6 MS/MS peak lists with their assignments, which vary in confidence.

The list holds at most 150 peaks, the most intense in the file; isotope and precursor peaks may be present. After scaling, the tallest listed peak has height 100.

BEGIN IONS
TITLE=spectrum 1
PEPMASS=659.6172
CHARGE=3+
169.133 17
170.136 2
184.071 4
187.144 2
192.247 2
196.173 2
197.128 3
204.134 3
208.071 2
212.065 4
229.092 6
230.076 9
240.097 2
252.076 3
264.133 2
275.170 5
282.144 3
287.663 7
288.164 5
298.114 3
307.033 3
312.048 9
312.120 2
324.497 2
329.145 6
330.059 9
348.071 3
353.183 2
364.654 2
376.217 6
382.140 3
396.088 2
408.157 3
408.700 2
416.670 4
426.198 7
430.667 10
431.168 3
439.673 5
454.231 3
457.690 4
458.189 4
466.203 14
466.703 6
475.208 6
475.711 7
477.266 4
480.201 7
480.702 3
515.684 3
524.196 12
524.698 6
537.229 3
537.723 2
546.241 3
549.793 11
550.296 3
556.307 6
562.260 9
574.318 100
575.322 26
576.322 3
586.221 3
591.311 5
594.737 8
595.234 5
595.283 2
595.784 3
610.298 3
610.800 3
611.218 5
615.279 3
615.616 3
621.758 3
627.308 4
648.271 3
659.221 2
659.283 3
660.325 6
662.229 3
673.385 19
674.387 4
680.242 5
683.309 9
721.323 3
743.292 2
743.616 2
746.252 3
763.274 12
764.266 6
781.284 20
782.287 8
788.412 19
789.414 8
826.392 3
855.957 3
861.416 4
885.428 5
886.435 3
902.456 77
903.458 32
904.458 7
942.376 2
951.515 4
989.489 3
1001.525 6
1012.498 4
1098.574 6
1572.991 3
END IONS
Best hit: NNS[+79.9663]KSST[+79.9663]PVNDVPTTAGK (confidence 45%); alternatively NNS[+79.9663]KSS[+79.9663]TPVNDVPTTAGK (confidence 35%); alternatively NNS[+79.9663]KS[+79.9663]STPVNDVPTTAGK (confidence 10%)
Localization is not certain.
Peak assignments, assuming the first: 169.133: int(PV-CO) | 170.136: int(PV-CO) isotope | 197.128: int(PV) | 204.134: y2 | 212.065: b2-NH3 | 229.092: b2 | 230.076: int(ND) | 275.170: y3 | 287.663: y6(2+) | 288.164: y6(2+) isotope | 298.114: b3-H3PO4 | 329.145: int(VND) | 376.217: y4 | 396.088: b3 | 426.198: int(PVND) | 439.673: b8-H3PO4(2+) | 477.266: y5 | 549.793: y11(2+) | 550.296: y11(2+) isotope | 556.307: y6-H2O | 574.318: y6 | 575.322: y6 isotope | 576.322: y6 2nd isotope | 591.311: y12-H3PO4(2+) | 611.218: b5 | 673.385: y7 | 674.387: y7 isotope | 680.242: b6-H2O | 781.284: b7-H3PO4 | 782.287: b7-H3PO4 isotope | 788.412: y8 | 789.414: y8 isotope | 885.428: y9-NH3 | 886.435: y9-NH3 isotope | 902.456: y9 | 903.458: y9 isotope | 904.458: y9 2nd isotope | 1001.525: y10 | 1098.574: y11

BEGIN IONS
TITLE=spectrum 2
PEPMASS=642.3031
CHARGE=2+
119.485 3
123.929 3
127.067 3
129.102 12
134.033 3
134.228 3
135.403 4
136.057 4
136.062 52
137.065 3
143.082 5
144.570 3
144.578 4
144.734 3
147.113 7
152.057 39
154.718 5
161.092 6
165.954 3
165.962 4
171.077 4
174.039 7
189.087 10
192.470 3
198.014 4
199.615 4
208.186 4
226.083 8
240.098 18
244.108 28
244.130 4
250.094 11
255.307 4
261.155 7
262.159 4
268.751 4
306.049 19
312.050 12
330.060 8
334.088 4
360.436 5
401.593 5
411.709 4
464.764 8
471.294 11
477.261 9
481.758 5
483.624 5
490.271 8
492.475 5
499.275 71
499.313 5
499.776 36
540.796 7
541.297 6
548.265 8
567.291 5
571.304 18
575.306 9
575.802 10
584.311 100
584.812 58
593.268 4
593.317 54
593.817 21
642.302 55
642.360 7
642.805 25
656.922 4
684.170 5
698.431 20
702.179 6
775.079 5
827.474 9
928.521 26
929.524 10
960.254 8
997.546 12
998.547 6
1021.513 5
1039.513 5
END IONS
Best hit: STS[+79.9663]TEARPLNK (confidence 99%)
Molecular formula: C49H87N16O22P
Bonds covered: 7 of 10
Residues whose order the peaks leave open: S1-T2, A6-R7, P8-L9
Peak assignments: 129.102: y1-H2O | 147.113: y1 | 161.092: a2 | 171.077: b2-H2O | 189.087: b2 | 244.130: y2-NH3 | 261.155: y2 | 464.764: y8(2+) | 471.294: y4 | 499.275: y9-H3PO4(2+) | 499.776: y9-H3PO4(2+) isotope | 548.265: y9(2+) | 593.317: precursor-H3PO4(2+) | 593.817: precursor-H3PO4(2+) isotope | 642.302: precursor(2+) | 642.805: precursor(2+) isotope | 698.431: y6 | 827.474: y7 | 928.521: y8 | 929.524: y8 isotope | 997.546: y9-H3PO4 | 998.547: y9-H3PO4 isotope | 1039.513: b10-H3PO4

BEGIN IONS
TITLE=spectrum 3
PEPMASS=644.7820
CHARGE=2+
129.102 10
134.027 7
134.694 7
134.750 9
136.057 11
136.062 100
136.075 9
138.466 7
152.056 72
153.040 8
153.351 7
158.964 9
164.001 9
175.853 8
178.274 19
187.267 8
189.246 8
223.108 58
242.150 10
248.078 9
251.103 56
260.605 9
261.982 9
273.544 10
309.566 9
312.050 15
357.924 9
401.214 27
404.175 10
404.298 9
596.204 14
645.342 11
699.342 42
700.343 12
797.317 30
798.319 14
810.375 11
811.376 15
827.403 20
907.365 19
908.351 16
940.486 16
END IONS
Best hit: unassigned

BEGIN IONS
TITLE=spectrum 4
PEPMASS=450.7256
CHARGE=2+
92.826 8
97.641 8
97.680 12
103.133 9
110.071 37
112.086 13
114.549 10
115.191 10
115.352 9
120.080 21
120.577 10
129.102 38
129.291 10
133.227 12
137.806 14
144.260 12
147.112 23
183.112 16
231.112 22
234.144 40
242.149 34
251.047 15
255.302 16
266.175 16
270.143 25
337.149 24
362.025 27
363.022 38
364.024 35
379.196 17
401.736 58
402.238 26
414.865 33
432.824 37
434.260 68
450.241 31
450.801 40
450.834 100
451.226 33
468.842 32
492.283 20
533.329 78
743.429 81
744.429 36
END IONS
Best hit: LS[+79.9663]SVSLSK (confidence 98%)
Molecular formula: C35H66N9O16P
Bonds covered: 4 of 7
Residues whose order the peaks leave open: L1-S3, S5-L6
Peak assignments: 129.102: y1-H2O | 147.112: y1 | 183.112: b2-H3PO4 | 234.144: y2 | 270.143: b3-H3PO4 | 401.736: precursor-H3PO4(2+) | 402.238: precursor-H3PO4(2+) isotope | 434.260: y4 | 533.329: y5

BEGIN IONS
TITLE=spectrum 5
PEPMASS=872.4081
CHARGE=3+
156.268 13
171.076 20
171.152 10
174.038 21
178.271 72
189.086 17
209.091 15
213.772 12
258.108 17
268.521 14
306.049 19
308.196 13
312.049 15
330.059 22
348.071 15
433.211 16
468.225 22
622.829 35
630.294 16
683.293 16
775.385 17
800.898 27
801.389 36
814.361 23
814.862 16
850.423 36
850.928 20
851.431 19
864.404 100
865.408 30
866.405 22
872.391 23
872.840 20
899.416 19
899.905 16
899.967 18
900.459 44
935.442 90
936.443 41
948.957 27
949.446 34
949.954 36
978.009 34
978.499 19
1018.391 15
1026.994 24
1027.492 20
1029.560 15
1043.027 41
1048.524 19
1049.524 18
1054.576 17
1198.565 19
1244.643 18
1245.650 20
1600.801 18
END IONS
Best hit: no peptide assigned

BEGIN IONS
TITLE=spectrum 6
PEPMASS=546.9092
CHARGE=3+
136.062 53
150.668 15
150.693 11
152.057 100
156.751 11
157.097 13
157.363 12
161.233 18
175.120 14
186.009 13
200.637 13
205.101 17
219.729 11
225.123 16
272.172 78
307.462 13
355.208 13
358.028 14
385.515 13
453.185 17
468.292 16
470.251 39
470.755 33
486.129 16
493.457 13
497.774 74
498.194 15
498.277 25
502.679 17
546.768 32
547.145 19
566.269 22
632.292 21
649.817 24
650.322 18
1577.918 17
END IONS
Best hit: unidentified

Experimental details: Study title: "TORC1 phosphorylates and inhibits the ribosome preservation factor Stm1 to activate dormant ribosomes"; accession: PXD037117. Organisms in this study: Saccharomyces cerevisiae and Homo sapiens. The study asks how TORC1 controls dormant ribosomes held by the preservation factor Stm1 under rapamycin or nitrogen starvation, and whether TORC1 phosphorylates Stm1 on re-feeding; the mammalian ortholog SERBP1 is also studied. Data acquired on Orbitrap Fusion Lumos.